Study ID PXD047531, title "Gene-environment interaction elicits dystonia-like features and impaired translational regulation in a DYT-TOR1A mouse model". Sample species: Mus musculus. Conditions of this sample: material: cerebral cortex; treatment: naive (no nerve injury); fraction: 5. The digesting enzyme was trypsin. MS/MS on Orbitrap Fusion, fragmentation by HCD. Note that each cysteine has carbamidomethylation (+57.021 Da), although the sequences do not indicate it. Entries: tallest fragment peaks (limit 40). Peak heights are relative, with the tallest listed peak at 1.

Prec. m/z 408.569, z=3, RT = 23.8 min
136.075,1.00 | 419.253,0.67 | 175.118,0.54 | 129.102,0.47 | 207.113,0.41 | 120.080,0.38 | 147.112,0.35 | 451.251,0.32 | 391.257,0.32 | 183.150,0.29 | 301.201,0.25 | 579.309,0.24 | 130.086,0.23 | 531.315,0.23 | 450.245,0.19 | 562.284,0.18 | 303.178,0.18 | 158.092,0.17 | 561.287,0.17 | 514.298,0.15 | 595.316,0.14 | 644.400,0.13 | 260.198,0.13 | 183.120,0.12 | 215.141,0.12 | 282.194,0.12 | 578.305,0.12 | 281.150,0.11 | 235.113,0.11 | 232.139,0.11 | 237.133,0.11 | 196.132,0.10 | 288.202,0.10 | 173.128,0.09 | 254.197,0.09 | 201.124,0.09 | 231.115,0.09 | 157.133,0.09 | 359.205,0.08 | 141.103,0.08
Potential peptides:
* [Delta:H(2)C(2)]-RVHPISTM[Oxidation]IK (0.80)
Measured neutral mass: 1222.685 Da
Annotation: b3 at 419.25 | y1-H2O at 129.10 | y1 at 147.11 | a3 at 391.26 | y1-NH3 at 130.09 | y5-CH4SO at 531.32 | y5 at 595.32 | y6-CH4SO at 644.40 | y2 at 260.20 | b2 at 282.19 | a2 at 254.20 | b3-H2O++ at 201.12